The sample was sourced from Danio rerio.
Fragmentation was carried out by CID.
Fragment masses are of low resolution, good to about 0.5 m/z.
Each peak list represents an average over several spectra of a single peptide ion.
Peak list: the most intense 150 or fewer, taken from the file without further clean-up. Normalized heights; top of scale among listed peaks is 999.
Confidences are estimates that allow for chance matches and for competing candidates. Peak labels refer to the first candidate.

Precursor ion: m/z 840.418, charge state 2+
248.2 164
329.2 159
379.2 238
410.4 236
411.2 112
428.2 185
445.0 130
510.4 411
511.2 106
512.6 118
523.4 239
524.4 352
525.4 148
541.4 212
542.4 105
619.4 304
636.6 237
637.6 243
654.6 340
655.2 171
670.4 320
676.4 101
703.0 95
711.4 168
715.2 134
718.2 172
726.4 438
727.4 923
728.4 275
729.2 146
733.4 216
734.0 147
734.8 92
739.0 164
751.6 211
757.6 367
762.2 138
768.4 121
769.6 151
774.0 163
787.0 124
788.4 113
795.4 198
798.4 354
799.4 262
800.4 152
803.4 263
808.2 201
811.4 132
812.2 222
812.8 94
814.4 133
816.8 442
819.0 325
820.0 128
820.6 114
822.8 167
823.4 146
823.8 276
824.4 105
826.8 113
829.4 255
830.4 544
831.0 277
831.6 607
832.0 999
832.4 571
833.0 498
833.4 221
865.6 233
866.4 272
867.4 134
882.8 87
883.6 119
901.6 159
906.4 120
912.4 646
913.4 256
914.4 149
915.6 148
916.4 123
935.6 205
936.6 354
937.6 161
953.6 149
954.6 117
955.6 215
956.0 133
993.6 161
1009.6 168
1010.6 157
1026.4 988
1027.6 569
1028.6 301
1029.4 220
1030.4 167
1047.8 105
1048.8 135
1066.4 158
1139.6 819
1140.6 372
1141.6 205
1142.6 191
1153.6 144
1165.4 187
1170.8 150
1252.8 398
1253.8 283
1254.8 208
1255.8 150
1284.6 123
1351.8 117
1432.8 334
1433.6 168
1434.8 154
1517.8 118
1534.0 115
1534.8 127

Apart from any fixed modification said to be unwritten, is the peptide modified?
Yes, report carbamidomethylation on C11.

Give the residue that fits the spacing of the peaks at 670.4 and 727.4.
Between the peaks lies a gap of 57.0, matching glycine (G), for which the residue mass is 57.0.

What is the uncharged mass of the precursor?
Take the m/z, subtract 1.00728, multiply what remains by 2, and you get 1678.821 Da.

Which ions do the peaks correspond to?
248.2 y2 +TK | 379.2 y3 +M | 510.4 y4 +M | 670.4 y5 +C(cam) | 727.4 y6 +G | 798.4 y7 +A | 912.4 y8 +N | 1026.4 y9 +N | 1139.6 y10 +I | 1252.8 y11 +L | 1351.8 y12 +V | 676.4 y12++ | 329.2 b3 +TLN | 541.4 b5 +VL | 654.6 b6 +I | 953.6 b9 +NNA | 1432.8 b13 | 410.4 b4-H2O | 523.4 b5-H2O | 524.4 b5-NH3 | 636.6 b6-H2O | 865.6 b8-NH3 | 935.6 b9-H2O | 936.6 b9-NH3 | 993.6 b10-NH3 | 831.6 precursor-H2O++ | 511.2 y4 iso1 | 525.4 b5-NH3 iso1 | 728.4 y6 iso1 | 913.4 y8 iso1 | 937.6 b9-NH3 iso1 | 1027.6 y9 iso1 | 1140.6 y10 iso1 | 1253.8 y11 iso1

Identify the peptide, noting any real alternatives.
TLNVLINNAGC(cam)MMTK
Est. probability: 0.99

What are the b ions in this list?
b3, b5, b6, b9 and b13.

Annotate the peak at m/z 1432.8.
The ion observed at m/z 1432.8 is b13. It represents the first 13 residues (TLNVLINNAGCMM), charge 1+.

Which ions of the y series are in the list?
y2, y3, y4, y5, y6, y7, y8, y9, y10, y11 and y12.